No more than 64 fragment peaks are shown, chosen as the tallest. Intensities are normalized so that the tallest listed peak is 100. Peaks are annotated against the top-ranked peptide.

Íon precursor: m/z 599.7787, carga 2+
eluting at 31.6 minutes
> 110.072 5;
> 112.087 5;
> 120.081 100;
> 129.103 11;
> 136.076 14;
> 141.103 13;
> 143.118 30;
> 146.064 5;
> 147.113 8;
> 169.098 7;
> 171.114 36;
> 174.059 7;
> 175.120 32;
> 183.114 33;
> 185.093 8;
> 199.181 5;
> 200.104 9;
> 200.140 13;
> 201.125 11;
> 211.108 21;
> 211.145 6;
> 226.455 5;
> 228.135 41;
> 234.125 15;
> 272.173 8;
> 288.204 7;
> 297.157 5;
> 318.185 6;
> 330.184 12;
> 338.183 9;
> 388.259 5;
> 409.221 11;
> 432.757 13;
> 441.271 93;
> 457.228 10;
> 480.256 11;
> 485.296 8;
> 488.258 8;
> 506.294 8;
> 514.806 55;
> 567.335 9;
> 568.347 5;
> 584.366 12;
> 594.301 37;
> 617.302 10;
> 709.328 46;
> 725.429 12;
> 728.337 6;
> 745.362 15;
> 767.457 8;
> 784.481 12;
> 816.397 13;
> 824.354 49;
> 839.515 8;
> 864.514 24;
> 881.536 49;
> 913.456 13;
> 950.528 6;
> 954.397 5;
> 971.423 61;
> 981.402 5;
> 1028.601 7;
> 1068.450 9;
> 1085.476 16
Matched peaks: 175.120 y(1) | 338.183 y(2) | 409.221 y(3) | 480.256 y(4) | 594.301 y(5) | 709.328 y(6) | 824.354 y(7) | 971.423 y(8) | 1085.476 y(9) | 228.135 b(2) | 954.397 y(8)-17 | 1068.450 y(9)-17 | 211.108 b(2)-17 | 200.140 a(2) | 112.087 imm(R-17) | 120.081 imm(F) | 136.076 imm(Y)
Assignment: LNFDDNAAYR
Chance of being right: 0.99
Molecular formula: C52H75N15O18 | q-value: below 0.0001 | Precursor neutral mass: 1197.543 Da

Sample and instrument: Protease: trypsin. Dissociation method: HCD.